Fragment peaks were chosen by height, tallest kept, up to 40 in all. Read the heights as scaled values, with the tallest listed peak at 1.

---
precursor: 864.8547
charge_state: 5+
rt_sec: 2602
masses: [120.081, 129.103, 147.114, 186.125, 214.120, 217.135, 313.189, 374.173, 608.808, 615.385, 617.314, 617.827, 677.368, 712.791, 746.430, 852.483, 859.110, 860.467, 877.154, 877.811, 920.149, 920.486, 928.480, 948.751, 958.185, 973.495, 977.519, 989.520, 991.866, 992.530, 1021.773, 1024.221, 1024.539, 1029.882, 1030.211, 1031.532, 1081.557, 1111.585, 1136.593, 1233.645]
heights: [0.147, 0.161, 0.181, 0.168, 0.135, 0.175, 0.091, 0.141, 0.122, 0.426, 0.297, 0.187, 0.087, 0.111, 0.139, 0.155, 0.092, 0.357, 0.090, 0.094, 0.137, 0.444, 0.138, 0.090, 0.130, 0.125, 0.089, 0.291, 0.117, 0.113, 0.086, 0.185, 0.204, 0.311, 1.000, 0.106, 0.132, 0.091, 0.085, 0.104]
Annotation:
mz,ion
147.114,y1 +K
615.385,y6
746.430,y7 +M
860.467,y8 +N
989.520,y9 +E
1136.593,y10 +F
1233.645,y11 +P
617.314,y11^2
214.120,b2 +NV
313.189,b3 +V
973.495,b18^2
877.154,b24^3
920.149,b25^3 +E
1029.882,b28^3 +LTD
129.103,y1-H2O
608.808,y11-NH3^2
186.125,a2
374.173,int. PFE
120.081,imm(F)
1030.211,b28^3 13C
Top hit: NVVLEKKFGSPM(ox)ITNDGVTIAREIELTDPFENMGAQLVK
Match probability: 0.90
Modified residues: oxidation on M12
Formula: C190H311N49O61S2
Calculated monoisotopic mass: 4319.2181 Da
Bonds covered: 12 of 38
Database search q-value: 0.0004
Precursor neutral mass: 4319.237 Da
Order taken from the database: N1-V2, L4-V18, T19-I24, L26-D28, G34-V38

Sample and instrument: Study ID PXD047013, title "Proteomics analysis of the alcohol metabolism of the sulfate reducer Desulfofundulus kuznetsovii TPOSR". Sample organism: Desulfofundulus sp. TPOSR. Sample details: strain: TPOSR (DSM 110707); genome: GCF_011393055.1; material: cells; treatment: lactate (20 mM) as electron donor; time: mid-exponential phase. Protein digestion was performed with trypsin. The mass spectrometer used was Orbitrap Exploris 480, with HCD as the fragmentation method.